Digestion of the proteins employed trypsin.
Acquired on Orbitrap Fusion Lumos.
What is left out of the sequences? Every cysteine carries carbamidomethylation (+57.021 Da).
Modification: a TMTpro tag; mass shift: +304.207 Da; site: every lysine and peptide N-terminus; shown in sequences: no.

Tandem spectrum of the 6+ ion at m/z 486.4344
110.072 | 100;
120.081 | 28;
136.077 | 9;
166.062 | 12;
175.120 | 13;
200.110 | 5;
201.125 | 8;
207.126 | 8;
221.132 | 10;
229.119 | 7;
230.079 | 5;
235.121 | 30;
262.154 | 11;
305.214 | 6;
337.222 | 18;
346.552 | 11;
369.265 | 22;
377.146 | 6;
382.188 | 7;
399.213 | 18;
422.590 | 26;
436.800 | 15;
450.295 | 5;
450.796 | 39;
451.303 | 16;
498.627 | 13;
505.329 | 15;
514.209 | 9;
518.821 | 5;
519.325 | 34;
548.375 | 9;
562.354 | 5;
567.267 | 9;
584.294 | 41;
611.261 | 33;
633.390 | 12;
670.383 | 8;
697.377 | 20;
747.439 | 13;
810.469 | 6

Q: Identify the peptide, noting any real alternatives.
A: KYHIDLDPHFNDILGQHSR (prob. 99%)

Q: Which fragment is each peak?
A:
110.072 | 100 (H immonium);
120.081 | 28 (F immonium);
136.077 | 9 (Y immonium);
166.062 | 12 (n/a);
175.120 | 13 (y1);
200.110 | 5 (y3++);
201.125 | 8 (internal-ID-CO);
207.126 | 8 (internal-PH-CO);
221.132 | 10 (n/a);
229.119 | 7 (internal-ID);
230.079 | 5 (internal-ND);
235.121 | 30 (internal-PH);
262.154 | 11 (y2);
305.214 | 6 (intact tag);
337.222 | 18 (n/a);
346.552 | 11 (b3+++);
369.265 | 22 (b1++);
377.146 | 6 (internal-FND);
382.188 | 7 (y3-NH3);
399.213 | 18 (y3);
422.590 | 26 (b5+++);
436.800 | 15 (n/a);
450.295 | 5 (n/a);
450.796 | 39 (b2++);
451.303 | 16 (n/a);
498.627 | 13 (b7+++);
505.329 | 15 (n/a);
514.209 | 9 (internal-HFND);
518.821 | 5 (n/a);
519.325 | 34 (b3++);
548.375 | 9 (n/a);
562.354 | 5 (n/a);
567.267 | 9 (y5-NH3);
584.294 | 41 (y5);
611.261 | 33 (internal-PHFND);
633.390 | 12 (b5++);
670.383 | 8 (n/a);
697.377 | 20 (y6);
747.439 | 13 (b7++);
810.469 | 6 (y7)

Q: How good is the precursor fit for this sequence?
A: Computed m/z 486.4330, giving +2.9 ppm error.

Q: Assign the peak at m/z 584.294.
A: m/z 584.294 represents y5, namely the last 5 residues (GQHSR), charge 1+.